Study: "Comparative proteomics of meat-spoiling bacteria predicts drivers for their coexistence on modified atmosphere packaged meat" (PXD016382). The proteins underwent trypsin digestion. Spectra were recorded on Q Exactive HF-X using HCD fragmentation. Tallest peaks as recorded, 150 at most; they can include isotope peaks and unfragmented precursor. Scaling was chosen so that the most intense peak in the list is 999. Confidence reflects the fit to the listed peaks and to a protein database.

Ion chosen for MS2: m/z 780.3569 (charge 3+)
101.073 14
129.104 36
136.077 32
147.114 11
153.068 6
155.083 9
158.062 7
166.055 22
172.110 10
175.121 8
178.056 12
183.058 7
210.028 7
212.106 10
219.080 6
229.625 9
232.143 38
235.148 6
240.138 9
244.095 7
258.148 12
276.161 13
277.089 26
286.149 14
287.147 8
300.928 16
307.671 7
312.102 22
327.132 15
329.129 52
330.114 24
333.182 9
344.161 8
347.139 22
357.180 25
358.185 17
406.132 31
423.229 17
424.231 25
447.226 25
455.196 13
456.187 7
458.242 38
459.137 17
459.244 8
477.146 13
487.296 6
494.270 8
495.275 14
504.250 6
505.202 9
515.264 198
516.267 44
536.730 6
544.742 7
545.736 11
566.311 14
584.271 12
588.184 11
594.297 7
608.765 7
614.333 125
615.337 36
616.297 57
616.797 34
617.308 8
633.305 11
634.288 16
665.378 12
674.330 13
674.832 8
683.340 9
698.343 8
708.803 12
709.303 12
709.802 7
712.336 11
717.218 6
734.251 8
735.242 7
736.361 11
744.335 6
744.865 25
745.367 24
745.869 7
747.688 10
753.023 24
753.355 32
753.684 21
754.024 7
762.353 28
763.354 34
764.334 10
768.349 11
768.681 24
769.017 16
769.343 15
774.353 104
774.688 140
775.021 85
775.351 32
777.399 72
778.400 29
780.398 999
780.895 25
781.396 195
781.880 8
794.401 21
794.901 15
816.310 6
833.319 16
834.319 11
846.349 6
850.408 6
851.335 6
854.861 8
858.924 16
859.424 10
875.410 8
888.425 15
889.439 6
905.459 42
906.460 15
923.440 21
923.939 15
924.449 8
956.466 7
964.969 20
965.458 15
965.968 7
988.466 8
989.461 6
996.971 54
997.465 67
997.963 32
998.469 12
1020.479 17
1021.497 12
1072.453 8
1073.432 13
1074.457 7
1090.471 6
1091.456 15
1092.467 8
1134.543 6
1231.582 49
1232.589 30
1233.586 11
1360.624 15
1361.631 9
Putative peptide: QW(+31.99)M(+15.99)EEVKEPNDQYVGPEGR (fairly high, 90%)
Modified residues: dioxidation on W2 and oxidation on M3; Molecular formula: C99H147N27O37S; Calculated monoisotopic mass: 2338.0172 Da; Precursor error: +13.5 ppm; Intensity explained: 50%; Backbone bonds with an ion: 16 of 18; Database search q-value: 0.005; Observed mass: 2338.049 Da; Stretches of unproven order: Q1-W2, P16-E17
Fragment assignments: 101.073 (a1), 136.077 (Imm-Y), 155.083 (int(GP)), 175.121 (y1), 212.106 (int(PN)), 229.625 (y4(2+)), 232.143 (y2), 240.138 (int(KE-H2O)), 244.095 (int(DQ)), 258.148 (int(KE)), 277.089 (int(M(+15.99)E)), 307.671 (y6(2+)), 327.132 (int(PND)), 329.129 (b2-H2O), 330.114 (b2-NH3), 344.161 (y3-NH3), 347.139 (b2), 406.132 (int(M(+15.99)EE)), 455.196 (int(PNDQ)), 458.242 (y4), 459.244 (y4 iso1), 477.146 (b3-NH3), 505.202 (int(M(+15.99)EEV)), 515.264 (y5), 516.267 (y5 iso1), 545.736 (b8-H2O(2+)), 614.333 (y6), 615.337 (y6 iso1), 616.297 (y11(2+)), 616.797 (y11(2+) iso1), 708.803 (b11-H2O(2+)), 709.303 (b11-H2O(2+) iso1), 709.802 (b11-H2O(2+) iso2), 734.251 (b5-H2O), 735.242 (b5-NH3), 736.361 (y13-NH3(2+)), 744.865 (y13(2+)), 745.367 (y13(2+) iso1), 745.869 (y13(2+) iso2), 774.353 (precursor-H2O(3+)), 774.688 (precursor-H2O(3+) iso1), 775.021 (precursor-H2O(3+) iso2), 775.351 (precursor-H2O(3+) iso3), 777.399 (y7), 778.400 (y7 iso1), 794.401 (y14(2+)), 794.901 (y14(2+) iso1), 833.319 (b6-H2O), 834.319 (b6-H2O iso1), 850.408 (y15-NH3(2+)), 851.335 (b6), 854.861 (b13-NH3(2+)), 858.924 (y15(2+)), 859.424 (y15(2+) iso1), 888.425 (y8-NH3), 905.459 (y8), 906.460 (y8 iso1), 923.440 (y16(2+)), 923.939 (y16(2+) iso1), 924.449 (y16(2+) iso2), 964.969 (y17-CH4SO(2+)), 996.971 (y17(2+)), 997.465 (y17(2+) iso1), 997.963 (y17(2+) iso2), 998.469 (y17(2+) iso3), 1020.479 (y9), 1074.457 (b18-NH3(2+)), 1090.471 (b8-H2O), 1091.456 (b8-NH3), 1092.467 (b8-NH3 iso1), 1134.543 (y10), 1231.582 (y11), 1232.589 (y11 iso1), 1233.586 (y11 iso2), 1360.624 (y12), 1361.631 (y12 iso1)